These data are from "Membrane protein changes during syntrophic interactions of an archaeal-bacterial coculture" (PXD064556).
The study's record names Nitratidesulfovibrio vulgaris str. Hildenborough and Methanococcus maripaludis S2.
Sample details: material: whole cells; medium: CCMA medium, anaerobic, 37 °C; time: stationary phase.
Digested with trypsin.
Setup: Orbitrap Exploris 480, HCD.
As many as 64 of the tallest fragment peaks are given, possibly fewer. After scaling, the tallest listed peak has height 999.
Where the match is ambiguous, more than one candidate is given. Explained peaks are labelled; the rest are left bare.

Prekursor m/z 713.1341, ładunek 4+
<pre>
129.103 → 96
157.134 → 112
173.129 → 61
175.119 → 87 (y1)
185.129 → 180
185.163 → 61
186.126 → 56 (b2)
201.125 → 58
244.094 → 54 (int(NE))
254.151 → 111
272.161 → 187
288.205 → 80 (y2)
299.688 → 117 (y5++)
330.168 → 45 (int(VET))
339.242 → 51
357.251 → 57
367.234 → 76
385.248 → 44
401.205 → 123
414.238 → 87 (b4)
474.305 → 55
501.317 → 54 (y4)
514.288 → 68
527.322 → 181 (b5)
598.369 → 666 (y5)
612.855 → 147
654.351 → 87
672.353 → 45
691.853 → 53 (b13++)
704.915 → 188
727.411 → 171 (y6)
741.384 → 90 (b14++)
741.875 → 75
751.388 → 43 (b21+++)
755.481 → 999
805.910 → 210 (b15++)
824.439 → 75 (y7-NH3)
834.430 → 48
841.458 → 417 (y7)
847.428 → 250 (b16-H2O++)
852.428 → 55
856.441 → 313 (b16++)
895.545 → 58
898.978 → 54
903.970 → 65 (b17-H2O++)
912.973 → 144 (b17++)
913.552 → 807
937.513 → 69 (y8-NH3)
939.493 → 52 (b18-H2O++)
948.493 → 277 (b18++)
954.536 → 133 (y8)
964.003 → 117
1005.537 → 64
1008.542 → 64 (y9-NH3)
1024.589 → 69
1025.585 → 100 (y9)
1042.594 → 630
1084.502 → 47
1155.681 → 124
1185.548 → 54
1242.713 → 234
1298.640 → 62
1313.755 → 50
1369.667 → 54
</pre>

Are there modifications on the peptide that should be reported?
Modifications to report: none.

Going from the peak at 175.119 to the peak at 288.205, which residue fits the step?
A gap of 113.086 fits leucine or isoleucine (L/I), residue mass 113.084.

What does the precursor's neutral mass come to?
2848.507 Da, the result of (m/z minus 1.00728) times 4.

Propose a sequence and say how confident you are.
GKLDIPADASREEVETLALNEPNVLR (confidence 0.99)
Likely co-fragmented peptide: IASLEGTPALSVLR, charge 2, m/z 713.92; its peaks: 185.129 b2; 272.161 b3; 385.248 b4; 474.305 y4; 514.288 b5; 755.481 y7; 913.552 y9; 1042.594 y10; 1155.681 y11; 1242.713 y12; 1313.755 y13